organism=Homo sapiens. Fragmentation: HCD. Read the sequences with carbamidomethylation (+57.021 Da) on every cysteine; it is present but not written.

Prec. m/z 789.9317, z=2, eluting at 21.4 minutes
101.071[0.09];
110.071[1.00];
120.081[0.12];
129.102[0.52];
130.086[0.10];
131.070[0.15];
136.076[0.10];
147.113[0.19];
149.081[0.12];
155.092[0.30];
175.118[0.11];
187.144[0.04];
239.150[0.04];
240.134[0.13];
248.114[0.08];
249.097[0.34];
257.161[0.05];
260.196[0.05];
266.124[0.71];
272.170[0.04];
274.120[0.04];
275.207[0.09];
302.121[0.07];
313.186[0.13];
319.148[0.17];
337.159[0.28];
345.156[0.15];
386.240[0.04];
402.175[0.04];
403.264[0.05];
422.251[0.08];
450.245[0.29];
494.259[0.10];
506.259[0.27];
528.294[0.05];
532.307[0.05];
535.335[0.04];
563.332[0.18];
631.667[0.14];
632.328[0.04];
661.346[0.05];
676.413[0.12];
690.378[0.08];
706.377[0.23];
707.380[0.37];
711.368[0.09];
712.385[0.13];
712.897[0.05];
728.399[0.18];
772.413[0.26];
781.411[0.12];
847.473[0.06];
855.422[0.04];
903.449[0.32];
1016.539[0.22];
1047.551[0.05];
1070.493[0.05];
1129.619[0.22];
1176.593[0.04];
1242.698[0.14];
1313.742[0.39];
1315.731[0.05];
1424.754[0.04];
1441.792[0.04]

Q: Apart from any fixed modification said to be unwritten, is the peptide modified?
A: No modifications to list.

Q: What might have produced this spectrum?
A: HQAILLGNAEEQKK, 99%

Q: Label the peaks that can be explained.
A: 110.071 = H immonium | 266.124 = b2 | 129.102 = y1-H2O | 1313.742 = y12 | 249.097 = b2-NH3 | 903.449 = y8 | 450.245 = b4 | 337.159 = b3 | 1129.619 = y10 | 1016.539 = y9 | 147.113 = y1 | 563.332 = b5 | 319.148 = b3-H2O | 1242.698 = y11 | 313.186 = QAI internal | 712.385 = y13-H2O++ | 781.411 = prec-NH3++ | 676.413 = b6 | 130.086 = y1-NH3 | 275.207 = y2 | 101.071 = Q immonium | 248.114 = b2-H2O | 422.251 = a4 | 847.473 = b8 | 403.264 = y3 | 532.307 = y4 | 1047.551 = b10 | 712.897 = y13-NH3++ | 257.161 = QK internal | 661.346 = y5 | 535.335 = a5 | 386.240 = y3-NH3 | 1441.792 = y13 | 1424.754 = y13-NH3 | 1176.593 = b11

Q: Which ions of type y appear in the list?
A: y1, y2, y3, y4, y5, y8, y9, y10, y11, y12 and y13.

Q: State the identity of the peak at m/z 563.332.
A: What appears at m/z 563.332 is b5, namely the first 5 residues (HQAIL), charge 1+.

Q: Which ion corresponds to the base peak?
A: m/z 110.071, ion H immonium, the immonium ion of histidine.

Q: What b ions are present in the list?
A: b2, b3, b4, b5, b6, b8, b10 and b11.